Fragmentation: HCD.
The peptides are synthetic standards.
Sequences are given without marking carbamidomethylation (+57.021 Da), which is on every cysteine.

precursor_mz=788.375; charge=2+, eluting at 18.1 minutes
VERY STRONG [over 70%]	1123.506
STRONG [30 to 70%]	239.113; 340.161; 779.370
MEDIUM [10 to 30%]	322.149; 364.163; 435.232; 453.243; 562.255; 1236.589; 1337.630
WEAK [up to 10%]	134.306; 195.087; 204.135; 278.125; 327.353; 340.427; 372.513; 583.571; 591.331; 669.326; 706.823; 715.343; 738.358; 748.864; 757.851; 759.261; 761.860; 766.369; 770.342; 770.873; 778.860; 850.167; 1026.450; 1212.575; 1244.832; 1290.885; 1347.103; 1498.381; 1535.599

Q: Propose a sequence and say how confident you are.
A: THTLPCTCKICGK
Confidence in the match: 99%

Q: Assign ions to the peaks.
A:
  1123.506 y_9+
  779.370 prec-H2O++
  239.113 b_2+
  340.161 b_3+
  1337.630 y_11+
  453.243 b_4+
  435.232 b_4-H2O+
  1236.589 y_10+
  322.149 b_3-H2O+
  364.163 y_3+
  562.255 y_9++
  669.326 y_11++
  1212.575 b_10+
  204.135 y_2+
  1026.450 y_8+

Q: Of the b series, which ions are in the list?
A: b2, b3, b4 and b10.

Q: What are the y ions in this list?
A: y2, y3, y8, y9, y10 and y11.